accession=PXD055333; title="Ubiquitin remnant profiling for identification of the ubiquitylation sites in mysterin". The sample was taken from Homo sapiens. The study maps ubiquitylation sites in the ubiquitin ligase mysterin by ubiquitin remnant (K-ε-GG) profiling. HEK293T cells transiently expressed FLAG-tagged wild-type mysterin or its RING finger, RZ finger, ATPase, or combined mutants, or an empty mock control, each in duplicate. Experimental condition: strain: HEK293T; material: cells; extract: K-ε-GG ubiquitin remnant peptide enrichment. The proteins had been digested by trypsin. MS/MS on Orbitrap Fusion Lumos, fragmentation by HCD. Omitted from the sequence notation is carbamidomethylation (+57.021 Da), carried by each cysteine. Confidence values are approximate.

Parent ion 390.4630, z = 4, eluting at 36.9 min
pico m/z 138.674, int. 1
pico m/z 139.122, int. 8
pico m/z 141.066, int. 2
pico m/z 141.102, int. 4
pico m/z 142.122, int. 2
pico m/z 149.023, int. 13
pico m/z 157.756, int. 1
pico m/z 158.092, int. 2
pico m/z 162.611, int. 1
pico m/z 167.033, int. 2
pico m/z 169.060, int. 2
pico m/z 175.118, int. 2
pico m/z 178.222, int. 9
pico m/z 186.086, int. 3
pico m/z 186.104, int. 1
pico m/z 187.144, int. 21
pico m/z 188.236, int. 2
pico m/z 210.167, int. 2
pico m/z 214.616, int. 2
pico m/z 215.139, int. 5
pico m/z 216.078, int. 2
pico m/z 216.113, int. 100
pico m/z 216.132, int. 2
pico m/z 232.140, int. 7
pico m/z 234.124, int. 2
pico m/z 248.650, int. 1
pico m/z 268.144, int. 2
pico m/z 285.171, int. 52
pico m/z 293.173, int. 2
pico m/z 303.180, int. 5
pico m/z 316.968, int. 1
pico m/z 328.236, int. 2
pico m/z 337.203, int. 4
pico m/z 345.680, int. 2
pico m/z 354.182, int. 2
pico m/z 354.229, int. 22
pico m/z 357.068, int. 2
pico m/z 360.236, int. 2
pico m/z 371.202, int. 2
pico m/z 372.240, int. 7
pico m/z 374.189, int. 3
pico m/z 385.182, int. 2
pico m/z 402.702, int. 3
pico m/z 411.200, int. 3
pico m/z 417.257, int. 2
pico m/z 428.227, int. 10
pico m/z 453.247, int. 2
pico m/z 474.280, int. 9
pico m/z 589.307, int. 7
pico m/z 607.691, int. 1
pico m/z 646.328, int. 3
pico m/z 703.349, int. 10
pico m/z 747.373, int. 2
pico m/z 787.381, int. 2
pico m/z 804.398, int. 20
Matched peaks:
  175.12 y1 +R
  232.14 y2 +G
  474.28 y3 +K[GG]
  589.31 y4 +D
  703.35 y5 +N
  804.40 y6 +T
  402.70 y6++
  186.09 b2 +AN
  428.23 b3 +K[GG]
  214.62 b3++
  787.38 y6-NH3
  169.06 b2-NH3
  411.20 b3-NH3
  158.09 a2
Likeliest peptide: ANK[GG]ITITNDK[GG]GR, 90%
PTMs: a diglycine remnant of ubiquitin on K3 and a diglycine remnant of ubiquitin on K10; Monoisotopic mass: 1557.8223 Da; Precursor mass error: +0.4 ppm; Matched intensity: 21%; Bonds covered: 8 of 11; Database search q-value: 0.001; Measured neutral mass: 1557.823 Da; Stretches of unproven order: A1-N2, I4-I6